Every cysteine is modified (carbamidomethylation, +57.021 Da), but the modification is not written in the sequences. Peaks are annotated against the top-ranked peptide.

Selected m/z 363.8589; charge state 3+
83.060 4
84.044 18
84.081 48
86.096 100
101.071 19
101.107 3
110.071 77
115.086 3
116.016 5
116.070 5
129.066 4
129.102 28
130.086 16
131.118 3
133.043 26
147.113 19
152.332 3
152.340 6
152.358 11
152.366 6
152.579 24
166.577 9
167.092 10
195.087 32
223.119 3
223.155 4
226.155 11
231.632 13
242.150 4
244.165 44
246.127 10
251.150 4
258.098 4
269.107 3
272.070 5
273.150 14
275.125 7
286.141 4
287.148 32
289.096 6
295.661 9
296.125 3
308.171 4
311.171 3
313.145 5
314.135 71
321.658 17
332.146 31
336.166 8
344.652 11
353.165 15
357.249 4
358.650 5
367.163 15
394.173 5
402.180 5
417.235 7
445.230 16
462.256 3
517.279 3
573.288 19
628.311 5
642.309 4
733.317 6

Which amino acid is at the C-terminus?
It is lysine (K).

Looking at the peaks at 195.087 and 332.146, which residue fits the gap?
The two peaks differ by 137.059; this matches histidine (H), residue mass 137.059.

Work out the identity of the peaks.
y1 +K at 147.113, y2 +P at 244.165, y3 +L at 357.249, y4 +C at 517.279, b2 +HG at 195.087, b3 +H at 332.146, b3^2 at 166.577, b4 +L at 445.230, b4^2 at 223.119, b5 +Q at 573.288, b5^2 at 287.148, b6 +C at 733.317, b6^2 at 367.163, y1-H2O at 129.102, y1-NH3 at 130.086, y2-H2O at 226.155, y5-NH3 at 628.311, b3-H2O at 314.135, b6-NH3^2 at 358.650, a2 at 167.092, a4 at 417.235, int(HL-CO) at 223.155, int(LQ) at 242.150, int(HL) at 251.150, int(QC) at 289.096, int(GHL) at 308.171, int(LQC) at 402.180, immonium Q-NH3 at 84.044, immonium K-NH3 at 84.081, immonium L/I at 86.096, immonium Q at 101.071, immonium K at 101.107, immonium H at 110.071, immonium C(cam) at 133.043

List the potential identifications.
HGHLQCLPK
Reliability: 0.99
Alternative assignments: -

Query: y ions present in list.
y1, y2, y3 and y4.